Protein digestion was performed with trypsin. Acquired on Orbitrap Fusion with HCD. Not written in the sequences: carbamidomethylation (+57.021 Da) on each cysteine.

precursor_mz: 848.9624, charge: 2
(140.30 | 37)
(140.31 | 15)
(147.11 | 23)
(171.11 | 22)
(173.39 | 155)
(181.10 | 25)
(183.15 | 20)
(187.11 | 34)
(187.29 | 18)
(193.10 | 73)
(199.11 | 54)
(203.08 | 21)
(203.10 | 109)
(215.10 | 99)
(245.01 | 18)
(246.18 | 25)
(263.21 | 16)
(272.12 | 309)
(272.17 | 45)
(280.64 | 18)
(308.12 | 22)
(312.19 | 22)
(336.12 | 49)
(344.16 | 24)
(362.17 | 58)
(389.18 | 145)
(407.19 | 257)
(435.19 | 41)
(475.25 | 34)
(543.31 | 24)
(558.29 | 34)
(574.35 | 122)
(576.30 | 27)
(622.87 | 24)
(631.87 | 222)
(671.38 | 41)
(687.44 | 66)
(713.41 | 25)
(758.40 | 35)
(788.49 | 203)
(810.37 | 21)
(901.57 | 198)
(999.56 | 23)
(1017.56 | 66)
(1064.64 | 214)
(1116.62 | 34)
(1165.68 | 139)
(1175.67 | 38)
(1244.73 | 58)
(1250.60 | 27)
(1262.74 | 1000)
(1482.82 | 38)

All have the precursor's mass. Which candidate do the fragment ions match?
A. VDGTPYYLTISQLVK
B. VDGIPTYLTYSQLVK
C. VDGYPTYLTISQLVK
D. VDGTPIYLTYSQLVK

Candidate C, VDGYPTYLTISQLVK.

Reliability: 0.99
What each peak is:
m/z 147.11: y1
m/z 171.11: internal-PT-CO
m/z 181.10: internal-PT-H2O
m/z 187.11: a2
m/z 199.11: internal-PT
m/z 215.10: b2
m/z 246.18: y2
m/z 272.12: b3
m/z 336.12: internal-DGY
m/z 344.16: internal-YPT-H2O
m/z 362.17: internal-YPT
m/z 407.19: a4
m/z 435.19: b4
m/z 475.25: internal-PTYL
m/z 574.35: y5
m/z 576.30: internal-PTYLT
m/z 622.87: y11-H2O 2+
m/z 631.87: y11 2+
m/z 687.44: y6
m/z 713.41: y12 2+
m/z 788.49: y7
m/z 901.57: y8
m/z 1064.64: y9
m/z 1165.68: y10
m/z 1244.73: y11-H2O
m/z 1262.74: y11
m/z 1482.82: y13